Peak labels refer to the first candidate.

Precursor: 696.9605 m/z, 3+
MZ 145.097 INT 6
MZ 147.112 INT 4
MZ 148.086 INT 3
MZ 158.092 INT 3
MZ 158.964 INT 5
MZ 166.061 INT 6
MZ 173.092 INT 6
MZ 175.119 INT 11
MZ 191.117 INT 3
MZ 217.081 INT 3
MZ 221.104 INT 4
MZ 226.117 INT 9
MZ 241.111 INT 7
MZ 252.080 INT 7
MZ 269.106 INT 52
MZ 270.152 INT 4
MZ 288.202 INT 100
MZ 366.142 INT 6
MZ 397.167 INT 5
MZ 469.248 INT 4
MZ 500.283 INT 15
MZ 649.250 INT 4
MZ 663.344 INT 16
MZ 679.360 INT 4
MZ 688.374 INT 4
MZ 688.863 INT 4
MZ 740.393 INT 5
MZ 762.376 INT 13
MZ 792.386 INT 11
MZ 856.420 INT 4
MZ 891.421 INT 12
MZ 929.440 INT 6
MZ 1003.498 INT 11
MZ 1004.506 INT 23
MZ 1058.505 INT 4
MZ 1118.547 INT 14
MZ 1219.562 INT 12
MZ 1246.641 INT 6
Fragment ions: y1+ = 175.119 | y2+ = 288.202 | y4+ = 500.283 | y5+ = 663.344 | y6+ = 792.386 | y7+ = 929.440 | b2+ = 269.106 | b3+ = 397.167 | b10++ = 649.250 | y1-NH3+ = 158.092 | a2+ = 241.111
Proposed sequence: MHQDFQEDEHEYPDIR
Confidence: almost certain, 99%
Other candidates: none
Elemental formula: C89H125N25O32S | Calculated monoisotopic mass: 2087.8643 Da | Error: -2.2 ppm | Explained intensity: 55% | Source protein: Protein-S-isoprenylcysteine O-methyltransferase (STE14, P32584) | Protein's organism: Saccharomyces cerevisiae | Order taken from the database: M1-H2, D4-E9, P13-D14

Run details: Derived from Saccharomyces cerevisiae. The sample: material: whole cell lysate, affinity pulldown eluate; medium: YPD; time: mid-exponential phase. Protein digestion was performed with trypsin. Acquisition was done on Q Exactive.